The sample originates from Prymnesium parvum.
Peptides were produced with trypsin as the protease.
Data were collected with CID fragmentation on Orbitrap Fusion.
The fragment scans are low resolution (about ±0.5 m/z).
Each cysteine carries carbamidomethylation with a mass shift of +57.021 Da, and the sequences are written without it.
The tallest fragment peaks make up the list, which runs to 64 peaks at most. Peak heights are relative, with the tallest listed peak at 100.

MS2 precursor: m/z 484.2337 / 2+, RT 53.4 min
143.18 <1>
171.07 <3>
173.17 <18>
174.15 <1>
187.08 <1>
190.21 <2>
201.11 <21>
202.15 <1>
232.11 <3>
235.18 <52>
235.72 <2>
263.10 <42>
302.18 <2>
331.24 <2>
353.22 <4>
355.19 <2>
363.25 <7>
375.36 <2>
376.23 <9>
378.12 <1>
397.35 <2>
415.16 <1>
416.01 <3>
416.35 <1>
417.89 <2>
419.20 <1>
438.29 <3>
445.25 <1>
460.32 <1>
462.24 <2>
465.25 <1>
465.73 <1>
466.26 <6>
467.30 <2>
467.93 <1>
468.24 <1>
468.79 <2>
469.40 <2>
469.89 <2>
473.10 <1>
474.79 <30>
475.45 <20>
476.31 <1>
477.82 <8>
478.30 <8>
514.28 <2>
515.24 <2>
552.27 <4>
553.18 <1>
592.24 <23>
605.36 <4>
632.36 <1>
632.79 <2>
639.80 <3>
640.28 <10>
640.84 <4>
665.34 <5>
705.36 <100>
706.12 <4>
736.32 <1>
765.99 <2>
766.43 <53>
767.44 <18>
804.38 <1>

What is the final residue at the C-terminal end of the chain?
Arginine (R)

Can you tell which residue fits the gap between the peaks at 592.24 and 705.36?
Spacing 113.12 -> leucine or isoleucine (L/I), residue mass 113.08.

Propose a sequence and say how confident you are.
YVLNDMGR
Reliability: very strong, 99%
Next best: none

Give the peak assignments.
y6+ 705.36, a2+ 235.18, b2+ 263.10, p-H2O++ 474.79, y5+ 592.24, b3+ 376.23, y4+ 478.30, y3+ 363.25, b5+ 605.36, y6++ 353.22, y2+ 232.11

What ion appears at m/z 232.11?
m/z 232.11 is y2+: the last 2 residues (GR), charge 1+.

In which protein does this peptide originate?
Uncharacterized protein (AB1Y20_017753, A0AB34JQB2), residues 283 to 290.